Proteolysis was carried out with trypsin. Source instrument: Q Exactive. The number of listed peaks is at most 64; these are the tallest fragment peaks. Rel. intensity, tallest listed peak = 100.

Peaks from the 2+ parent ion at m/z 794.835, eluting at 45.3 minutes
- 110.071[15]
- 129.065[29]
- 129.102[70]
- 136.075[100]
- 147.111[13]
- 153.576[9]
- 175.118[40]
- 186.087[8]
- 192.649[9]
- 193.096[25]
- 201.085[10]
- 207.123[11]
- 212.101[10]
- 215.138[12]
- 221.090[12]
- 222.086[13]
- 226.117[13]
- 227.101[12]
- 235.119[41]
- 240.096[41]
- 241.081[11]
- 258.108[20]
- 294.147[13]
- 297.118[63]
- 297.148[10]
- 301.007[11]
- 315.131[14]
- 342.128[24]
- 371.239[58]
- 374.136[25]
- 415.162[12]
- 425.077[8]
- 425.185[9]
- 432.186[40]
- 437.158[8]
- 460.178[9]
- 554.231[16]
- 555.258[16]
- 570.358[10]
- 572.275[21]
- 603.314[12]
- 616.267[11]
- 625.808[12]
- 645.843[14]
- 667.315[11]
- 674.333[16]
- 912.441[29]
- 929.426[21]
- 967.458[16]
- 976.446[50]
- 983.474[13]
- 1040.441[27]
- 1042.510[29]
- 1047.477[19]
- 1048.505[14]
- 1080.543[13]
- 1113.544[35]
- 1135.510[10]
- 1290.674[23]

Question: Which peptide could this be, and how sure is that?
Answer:
#1 EQGYAPEM[+15.9949]IEMM[+15.9949]K	strong, 90%
#2 EQGYAPEM[+15.9949]IEM[+15.9949]MK	very weak, 5%
The peaks do not settle the modification site.

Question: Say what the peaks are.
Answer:
129.102  y1-H2O
136.075  immonium Y
147.111  y1
240.096  b2-H2O
241.081  b2-NH3
258.108  b2
294.147  y2
297.118  b3-H2O
315.131  b3
374.136  PEM[+15.9949] internal
425.185  y3
460.178  b4-H2O
554.231  y4
603.314  y5-CH4SO
667.315  y5
976.446  y8-CH4SO
1040.441  y8
1047.477  y9-CH4SO

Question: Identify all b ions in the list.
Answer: b2 and b3.

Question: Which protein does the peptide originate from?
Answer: Putative Nitrite oxidoreductase, alpha subunit (NITMOv2_4033, A0A0K2GIJ5), residues 203 to 215; the same sequence is also encoded elsewhere (other genes: 4).